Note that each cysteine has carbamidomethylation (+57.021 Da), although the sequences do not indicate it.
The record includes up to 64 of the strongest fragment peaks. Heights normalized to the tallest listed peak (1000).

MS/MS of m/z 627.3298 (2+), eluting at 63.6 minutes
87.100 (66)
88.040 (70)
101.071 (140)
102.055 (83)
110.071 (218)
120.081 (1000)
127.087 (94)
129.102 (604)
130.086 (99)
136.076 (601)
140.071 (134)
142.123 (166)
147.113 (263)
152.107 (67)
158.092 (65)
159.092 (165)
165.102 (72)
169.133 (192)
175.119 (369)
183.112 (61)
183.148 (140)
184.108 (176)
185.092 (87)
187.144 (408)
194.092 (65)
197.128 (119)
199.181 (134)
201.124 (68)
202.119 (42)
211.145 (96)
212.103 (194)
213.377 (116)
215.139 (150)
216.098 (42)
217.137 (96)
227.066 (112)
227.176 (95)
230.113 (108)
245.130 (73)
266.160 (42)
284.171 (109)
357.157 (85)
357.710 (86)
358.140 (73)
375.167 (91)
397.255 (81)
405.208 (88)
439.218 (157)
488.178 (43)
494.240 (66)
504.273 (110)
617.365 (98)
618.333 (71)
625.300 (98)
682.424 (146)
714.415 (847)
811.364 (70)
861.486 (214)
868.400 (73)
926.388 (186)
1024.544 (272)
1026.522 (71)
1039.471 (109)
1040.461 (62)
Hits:
1. QTYFPLVTER (0.99)
Modified residues: none; Calculated monoisotopic mass: 1252.6452 Da; Share of listed intensity explained: 48%; Bonds covered: 7 of 9; From protein: Autophagy protein 5 (DPMN_044752, A0A9D4D4Z3); Species: Dreissena polymorpha; Precursor neutral mass: 1252.645 Da; Order taken from the database: Q1-T2, T8-E9
Ion assignments: y1+ at 175.119 | y3+ at 405.208 | y4+ at 504.273 | y5+ at 617.365 | y6+ at 714.415 | y6++ at 357.710 | y7+ at 861.486 | y8+ at 1024.544 | b2+ at 230.113 | y1-NH3+ at 158.092 | b2-H2O+ at 212.103 | b3-H2O+ at 375.167 | a1+ at 101.071 | a2+ at 202.119 | p-H2O++ at 618.333 | int. VT-H2O at 183.112 | int. PL-CO at 183.148 | int. VT at 201.124 | int. PL at 211.145 | int. FP at 245.130 | imm E at 102.055 | imm F at 120.081 | imm Y at 136.076
Likely interfering peptide: LTIDDAWYEK, charge 2, m/z 627.31; its peaks: y1+ at 147.113 | b2+ at 215.139 | y3+ at 439.218 | y4+ at 625.300 | y6+ at 811.364 | y7+ at 926.388 | y8+ at 1039.471

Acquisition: The sample was taken from Dreissena polymorpha. Peptides were produced with trypsin as the protease. Analysis was carried out on Q Exactive HF.